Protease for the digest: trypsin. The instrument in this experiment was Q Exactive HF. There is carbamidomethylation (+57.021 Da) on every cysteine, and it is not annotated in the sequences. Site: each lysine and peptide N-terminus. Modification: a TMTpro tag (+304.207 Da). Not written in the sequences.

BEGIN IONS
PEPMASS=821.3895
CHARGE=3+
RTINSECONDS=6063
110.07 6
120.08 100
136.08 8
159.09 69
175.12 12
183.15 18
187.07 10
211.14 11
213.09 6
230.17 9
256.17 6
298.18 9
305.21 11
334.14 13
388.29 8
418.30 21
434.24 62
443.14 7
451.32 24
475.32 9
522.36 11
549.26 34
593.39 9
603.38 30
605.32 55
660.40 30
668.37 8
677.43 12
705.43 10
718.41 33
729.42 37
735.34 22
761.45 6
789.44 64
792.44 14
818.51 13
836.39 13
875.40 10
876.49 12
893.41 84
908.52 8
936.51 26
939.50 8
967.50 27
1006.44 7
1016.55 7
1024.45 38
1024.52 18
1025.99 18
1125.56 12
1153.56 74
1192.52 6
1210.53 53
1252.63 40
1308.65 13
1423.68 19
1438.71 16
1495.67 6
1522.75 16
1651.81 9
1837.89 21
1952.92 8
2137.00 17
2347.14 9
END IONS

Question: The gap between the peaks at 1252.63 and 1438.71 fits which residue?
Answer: Here the gap is 186.08, a match for tryptophan (W) with its residue mass of 186.08.

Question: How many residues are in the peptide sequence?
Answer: Peptide length = 19 residues.

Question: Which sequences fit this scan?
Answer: {"LGQGCFGEVWMGTWN(deam)GTTR": "99%"}

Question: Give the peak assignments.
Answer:
175.12 y1
434.24 y4
549.26 y5
735.34 y6
836.39 y7
893.41 y8
1024.45 y9
1210.53 y10
1495.67 y13
418.30 b1
475.32 b2
603.38 b3
660.40 b4
967.50 b6
1024.52 b7
1153.56 b8
1252.63 b9
1438.71 b10
875.40 y8-18
1006.44 y9-18
1192.52 y10-18
939.50 a6
1125.56 a8
187.07 internal GE
334.14 internal FGE
120.08 immonium F
159.09 immonium W
305.21 intact tag

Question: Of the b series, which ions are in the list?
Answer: b1, b2, b3, b4, b6, b7, b8, b9 and b10.

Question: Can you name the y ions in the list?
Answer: y1, y4, y5, y6, y7, y8, y9, y10 and y13.